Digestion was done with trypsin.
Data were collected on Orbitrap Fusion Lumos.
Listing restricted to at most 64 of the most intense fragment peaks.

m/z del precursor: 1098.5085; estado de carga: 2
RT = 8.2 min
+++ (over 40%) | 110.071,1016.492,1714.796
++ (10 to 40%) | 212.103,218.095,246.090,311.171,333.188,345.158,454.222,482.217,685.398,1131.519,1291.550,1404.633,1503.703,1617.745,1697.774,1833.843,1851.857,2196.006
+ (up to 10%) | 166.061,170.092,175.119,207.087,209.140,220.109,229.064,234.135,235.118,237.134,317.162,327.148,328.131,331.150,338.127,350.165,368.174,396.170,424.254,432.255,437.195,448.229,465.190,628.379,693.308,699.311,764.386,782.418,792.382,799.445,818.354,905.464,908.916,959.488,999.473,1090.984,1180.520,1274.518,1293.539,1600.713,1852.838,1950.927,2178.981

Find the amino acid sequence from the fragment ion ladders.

The precursor at m/z 1098.5085, charge 2+, has a neutral mass of 2195.002 Da.

From a start of water plus a proton (19.018), the y ions read from the C-terminal end:
y1 175.119: +156.101 = R
y3 333.188: +158.069 = possibly A + S, or G + T
y4 432.255: +99.067 = V
y6 628.379: +196.124 = possibly P + V
y7 685.398: +57.019 = G
y8 799.445: +114.047 = N
y10 1016.492: +217.047 = possibly C(+57.02) + G
y11 1131.519: +115.027 = D
y12 1291.550: +160.031 = C(+57.02)
y13 1404.633: +113.083 = L/I
y14 1503.703: +99.070 = V
y15 1617.745: +114.042 = N
y16 1714.796: +97.051 = P
y17 1851.857: +137.061 = H
y18 1950.927: +99.070 = V
Last y ion to MH+: 245.08 = possibly M + N

b ions: N-terminus first, starting mass one proton (1.007):
b2 246.090: +245.083 = possibly M + N
b3 345.158: +99.068 = V
b4 482.217: +137.059 = H
b6 693.308: +211.091 = possibly N + P
b7 792.382: +99.074 = V
b8 905.464: +113.082 = L/I
b10 1180.520: +275.056 = possibly C(+57.02) + D

So far the sequence reads <245.083>VHPNVLC[+57.0215]D<217.047>NG<196.124>V<158.069>R, with masses in place of the unread parts. Any L could be I.

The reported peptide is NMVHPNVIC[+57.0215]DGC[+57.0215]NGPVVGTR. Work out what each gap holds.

245.083 = NM (calculated 245.083)
217.047 = GC[+57.0215] (calculated 217.052)
196.124 = PV (calculated 196.121)
158.069 = GT (calculated 158.069)
The peptide's calculated mass is 2195.003 Da.

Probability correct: 99%
Annotation:
175.119: y(1)
333.188: y(3)
432.255: y(4)
628.379: y(6)
685.398: y(7)
799.445: y(8)
1016.492: y(10)
1131.519: y(11)
1291.550: y(12)
1404.633: y(13)
1503.703: y(14)
1617.745: y(15)
1714.796: y(16)
1851.857: y(17)
1950.927: y(18)
246.090: b(2)
345.158: b(3)
482.217: b(4)
693.308: b(6)
792.382: b(7)
905.464: b(8)
1180.520: b(10)
782.418: y(8)-NH3
999.473: y(10)-NH3
1274.518: y(12)-NH3
1600.713: y(15)-NH3
1697.774: y(16)-NH3
1833.843: y(17)-H2O
229.064: b(2)-NH3
327.148: b(3)-H2O
328.131: b(3)-NH3
465.190: b(4)-NH3
218.095: a(2)
317.162: a(3)
454.222: a(4)
764.386: a(7)
2196.006: precursor
209.140: int. VH-CO
212.103: int. PN
235.118: int. HP
237.134: int. VH
311.171: int. PNV
368.174: int. MVH
424.254: int. PNVI
448.229: int. VHPN
699.311: int. PNVIC[+57.0215]D
110.071: Imm-H